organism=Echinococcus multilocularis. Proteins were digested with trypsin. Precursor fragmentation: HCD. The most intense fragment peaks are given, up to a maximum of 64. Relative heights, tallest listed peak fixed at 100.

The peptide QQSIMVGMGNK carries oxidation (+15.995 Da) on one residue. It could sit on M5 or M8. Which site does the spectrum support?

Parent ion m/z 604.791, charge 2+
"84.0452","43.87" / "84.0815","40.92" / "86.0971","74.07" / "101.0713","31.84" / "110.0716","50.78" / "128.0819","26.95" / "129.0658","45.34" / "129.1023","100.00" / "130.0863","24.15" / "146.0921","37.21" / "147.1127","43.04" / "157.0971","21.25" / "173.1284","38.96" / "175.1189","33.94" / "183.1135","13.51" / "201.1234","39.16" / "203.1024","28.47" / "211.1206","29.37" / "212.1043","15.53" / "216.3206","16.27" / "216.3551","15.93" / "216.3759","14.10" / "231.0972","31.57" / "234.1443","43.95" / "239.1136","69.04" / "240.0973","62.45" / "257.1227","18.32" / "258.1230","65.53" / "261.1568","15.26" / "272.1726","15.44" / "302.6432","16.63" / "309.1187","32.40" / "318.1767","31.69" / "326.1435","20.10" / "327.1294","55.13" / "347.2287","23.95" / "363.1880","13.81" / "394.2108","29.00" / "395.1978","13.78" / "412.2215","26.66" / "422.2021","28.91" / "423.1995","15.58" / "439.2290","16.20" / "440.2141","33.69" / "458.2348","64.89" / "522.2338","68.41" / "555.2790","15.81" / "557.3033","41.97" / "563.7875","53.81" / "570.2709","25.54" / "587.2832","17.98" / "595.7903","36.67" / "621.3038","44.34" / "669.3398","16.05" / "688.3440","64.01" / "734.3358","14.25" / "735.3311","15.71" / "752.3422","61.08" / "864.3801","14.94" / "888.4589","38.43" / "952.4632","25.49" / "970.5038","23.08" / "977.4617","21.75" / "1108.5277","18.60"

M8 is the modified position, so the peptide reads QQSIMVGM(ox)GNK. The ions y5 at 522.2338 and y6 at 621.3038 fit M8 and not M5.

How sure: 99%
Annotated peaks: 84.0452 = imm(Q-NH3), 84.0815 = imm(K-NH3), 86.0971 = imm(L/I), 101.0713 = a1, 129.1023 = y1-H2O, 130.0863 = y1-NH3, 147.1127 = y1, 239.1136 = b2-H2O, 240.0973 = b2-NH3, 257.1227 = b2, 261.1568 = y2, 302.6432 = y6-NH3^2, 318.1767 = y3, 326.1435 = b3-H2O, 327.1294 = b3-NH3, 439.2290 = b4-H2O, 440.2141 = b4-NH3, 458.2348 = y5-CH4SO, 522.2338 = y5, 557.3033 = y6-CH4SO, 570.2709 = b5-H2O, 595.7903 = precursor-H2O^2, 621.3038 = y6, 669.3398 = b6-H2O, 688.3440 = y7-CH4SO, 752.3422 = y7, 888.4589 = y9-CH4SO, 952.4632 = y9